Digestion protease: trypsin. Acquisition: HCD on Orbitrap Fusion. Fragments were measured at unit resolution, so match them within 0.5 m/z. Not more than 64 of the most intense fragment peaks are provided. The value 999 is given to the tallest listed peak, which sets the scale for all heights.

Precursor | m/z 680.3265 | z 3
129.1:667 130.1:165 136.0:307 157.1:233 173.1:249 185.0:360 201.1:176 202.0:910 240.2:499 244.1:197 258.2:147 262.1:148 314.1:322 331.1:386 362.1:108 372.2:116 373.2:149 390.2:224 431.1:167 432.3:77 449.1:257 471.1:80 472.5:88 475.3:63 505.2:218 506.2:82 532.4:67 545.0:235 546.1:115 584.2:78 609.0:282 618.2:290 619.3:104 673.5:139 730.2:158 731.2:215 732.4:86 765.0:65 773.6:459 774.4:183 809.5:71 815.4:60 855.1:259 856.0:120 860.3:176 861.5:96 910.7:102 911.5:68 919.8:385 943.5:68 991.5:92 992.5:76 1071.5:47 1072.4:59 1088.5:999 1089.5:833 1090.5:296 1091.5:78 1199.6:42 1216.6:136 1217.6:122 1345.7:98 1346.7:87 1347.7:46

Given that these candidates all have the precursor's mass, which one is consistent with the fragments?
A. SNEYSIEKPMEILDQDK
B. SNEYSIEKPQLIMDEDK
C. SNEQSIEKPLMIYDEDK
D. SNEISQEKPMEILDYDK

Answer A: SNEYSIEKPMEILDQDK. The counts of b and y ions that match are 20 for A, 16 for B, 7 for C and 5 for D.

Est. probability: 0.99
Peak annotations:
y1-H2O: 129.1
Imm-Y: 136.0
b2-NH3: 185.0
b2: 202.0
y2-H2O: 244.1
y2: 262.1
b3-NH3: 314.1
b3: 331.1
y3-H2O: 372.2
y3-NH3: 373.2
y3: 390.2
y4: 505.2
y4 isotope: 506.2
y9++: 545.0
y10++: 609.0
y5: 618.2
y5 isotope: 619.3
y11++: 673.5
y12++: 730.2
y6: 731.2
y6 isotope: 732.4
y13++: 773.6
y14++: 855.1
y7: 860.3
y7 isotope: 861.5
y15++: 919.8
y8: 991.5
y9-NH3: 1071.5
y9: 1088.5
y9 isotope: 1089.5
y10-NH3: 1199.6
y10: 1216.6
y10 isotope: 1217.6
y11: 1345.7
y11 isotope: 1346.7